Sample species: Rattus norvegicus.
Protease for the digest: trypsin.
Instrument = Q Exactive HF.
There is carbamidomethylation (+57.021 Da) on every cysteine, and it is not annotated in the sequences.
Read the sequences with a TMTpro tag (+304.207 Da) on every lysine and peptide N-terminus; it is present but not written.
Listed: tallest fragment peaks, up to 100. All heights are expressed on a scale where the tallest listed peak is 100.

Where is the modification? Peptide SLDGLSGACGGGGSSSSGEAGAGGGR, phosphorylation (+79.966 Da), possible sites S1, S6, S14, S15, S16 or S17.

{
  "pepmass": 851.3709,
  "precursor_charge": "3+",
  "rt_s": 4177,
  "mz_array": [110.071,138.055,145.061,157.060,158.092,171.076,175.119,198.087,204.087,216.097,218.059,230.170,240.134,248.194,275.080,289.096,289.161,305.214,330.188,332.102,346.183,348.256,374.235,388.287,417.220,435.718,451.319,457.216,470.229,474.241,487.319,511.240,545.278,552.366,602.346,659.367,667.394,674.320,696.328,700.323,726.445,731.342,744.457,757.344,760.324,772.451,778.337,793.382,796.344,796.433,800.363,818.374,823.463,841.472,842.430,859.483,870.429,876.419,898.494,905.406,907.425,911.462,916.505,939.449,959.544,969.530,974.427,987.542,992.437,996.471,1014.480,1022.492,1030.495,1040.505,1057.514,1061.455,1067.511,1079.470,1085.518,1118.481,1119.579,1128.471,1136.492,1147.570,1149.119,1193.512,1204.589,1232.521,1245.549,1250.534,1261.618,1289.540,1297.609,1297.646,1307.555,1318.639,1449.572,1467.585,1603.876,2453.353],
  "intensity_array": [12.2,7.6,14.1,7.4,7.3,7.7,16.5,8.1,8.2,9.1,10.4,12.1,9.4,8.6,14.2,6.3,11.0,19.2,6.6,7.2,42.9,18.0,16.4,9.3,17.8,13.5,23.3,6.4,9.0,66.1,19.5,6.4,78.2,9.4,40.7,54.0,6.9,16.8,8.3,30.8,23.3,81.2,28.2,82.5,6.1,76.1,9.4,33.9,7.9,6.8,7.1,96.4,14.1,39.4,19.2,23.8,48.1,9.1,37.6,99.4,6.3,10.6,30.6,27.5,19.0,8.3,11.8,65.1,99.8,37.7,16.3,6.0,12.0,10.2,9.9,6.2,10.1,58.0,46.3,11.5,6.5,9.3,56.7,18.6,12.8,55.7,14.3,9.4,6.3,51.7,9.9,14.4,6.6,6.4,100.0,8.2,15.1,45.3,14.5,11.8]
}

S1 fits b3 at 700.323, b4 at 757.344 and b5 at 870.429; the alternative, S6, fails to. Judged by b4 at 757.344, y13 at 1079.470 and y17 at 1307.555, the fit is to S1 and not to S14. Localization to S1 is in line with b4 at 757.344, y12 at 992.437 and y17 at 1307.555; localization to S15 is not. Assigned site S1: S[+79.9663]LDGLSGACGGGGSSSSGEAGAGGGR.

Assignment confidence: 99%
Labelled peaks: SG internal at 145.06 | y1-17 at 158.09 | y1 at 175.12 | SGA-18 internal at 198.09 | SGA internal at 216.10 | CG internal at 218.06 | CGG internal at 275.08 | GAC internal at 289.10 | y3 at 289.16 | cleaved tag at 305.21 | CGGG internal at 332.10 | y4 at 346.18 | y5 at 417.22 | y6-17 at 457.22 | y6 at 474.24 | b2-98 at 487.32 | y7 at 545.28 | b3-98 at 602.35 | b4-98 at 659.37 | y8 at 674.32 | b3 at 700.32 | y9 at 731.34 | b4 at 757.34 | b5-98 at 772.45 | y10-18 at 800.36 | y10 at 818.37 | a5 at 842.43 | b6-98 at 859.48 | b5 at 870.43 | y11 at 905.41 | b7-98 at 916.51 | b6-18 at 939.45 | y12-18 at 974.43 | b8-98 at 987.54 | y12 at 992.44 | b7-18 at 996.47 | b7 at 1014.48 | y13-18 at 1061.46 | b8-18 at 1067.51 | y13 at 1079.47 | b8 at 1085.52 | y14-18 at 1118.48 | y14 at 1136.49 | b9-98 at 1147.57 | y15 at 1193.51 | b10-98 at 1204.59 | y16-18 at 1232.52 | b9 at 1245.55 | y16 at 1250.53 | b11-98 at 1261.62 | y17-18 at 1289.54 | y17 at 1307.56 | b12-98 at 1318.64 | y18-18 at 1449.57 | y18 at 1467.59